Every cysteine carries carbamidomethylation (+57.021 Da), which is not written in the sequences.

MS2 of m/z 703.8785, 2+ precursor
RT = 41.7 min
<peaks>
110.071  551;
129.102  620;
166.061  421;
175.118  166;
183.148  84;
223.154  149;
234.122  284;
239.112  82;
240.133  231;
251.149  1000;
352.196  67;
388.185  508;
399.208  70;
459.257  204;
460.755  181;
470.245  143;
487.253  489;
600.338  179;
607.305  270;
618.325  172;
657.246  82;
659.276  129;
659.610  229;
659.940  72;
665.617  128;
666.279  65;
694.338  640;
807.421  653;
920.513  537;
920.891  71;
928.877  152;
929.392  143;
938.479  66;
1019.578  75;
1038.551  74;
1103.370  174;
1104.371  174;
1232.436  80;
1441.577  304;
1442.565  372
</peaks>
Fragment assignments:
imm. H 110.071
y1 175.118
b3 388.185
y3 399.208
a4 459.257
y8^2 460.755
y4 470.245
b4 487.253
b5 600.338
y5 607.305
y6 694.338
y7 807.421
y8 920.513
y9 1019.578
Best match: (pyro)-QYLVLLSHAHSR
ID confidence: near certain
Precursor error: -3.0 ppm
Explained intensity: 46%
Backbone bonds with an ion: 8 of 11
Protein's organism: Homo sapiens
Residues the ladder does not order: Q1-L3, H10-S11

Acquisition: The analysed material came from Homo sapiens. Dissociation method: HCD.